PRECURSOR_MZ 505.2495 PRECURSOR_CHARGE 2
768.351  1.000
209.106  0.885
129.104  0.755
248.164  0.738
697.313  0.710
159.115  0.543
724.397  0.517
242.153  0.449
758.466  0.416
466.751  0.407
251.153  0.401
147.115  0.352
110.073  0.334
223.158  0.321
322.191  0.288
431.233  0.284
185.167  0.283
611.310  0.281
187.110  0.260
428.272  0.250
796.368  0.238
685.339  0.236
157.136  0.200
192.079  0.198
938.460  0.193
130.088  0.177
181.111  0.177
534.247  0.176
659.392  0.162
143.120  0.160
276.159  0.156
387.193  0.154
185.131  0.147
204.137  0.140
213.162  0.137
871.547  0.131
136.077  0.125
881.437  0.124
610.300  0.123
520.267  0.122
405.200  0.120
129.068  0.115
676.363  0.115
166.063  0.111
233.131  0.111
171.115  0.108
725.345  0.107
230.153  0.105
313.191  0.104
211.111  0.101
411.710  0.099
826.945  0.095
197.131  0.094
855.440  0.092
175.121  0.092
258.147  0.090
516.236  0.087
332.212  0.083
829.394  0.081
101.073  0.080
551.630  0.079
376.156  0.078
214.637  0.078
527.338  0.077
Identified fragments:
y6: 768.351
y1-H2O: 129.104
y5: 697.313
b3: 242.153
y1: 147.115
y8: 938.460
y1-NH3: 130.088
y4: 534.247
y2: 276.159
y3-H2O: 387.193
imm(Y): 136.077
y7: 881.437
y3: 405.200
b2: 129.068
b4: 313.191
y2-H2O: 258.147
y4-H2O: 516.236
a2: 101.073
Candidates, best first:
1. AGLAYEEEK	fairly high, 90%
PTMs: none; Formula: C44H68N10O17; Cleavages seen: 8 of 8; Protein: Cytidylate kinase (cmk, A0A9Q3SWG8); Protein positions: 49-57; Precursor neutral mass: 1008.484 Da; Stretches of unproven order: none

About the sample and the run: Sample details: material: bacterial cells; medium: meat simulation medium; time: exponential growth phase. The protein sample was treated with trypsin for digestion. Acquisition: HCD on Q Exactive HF-X.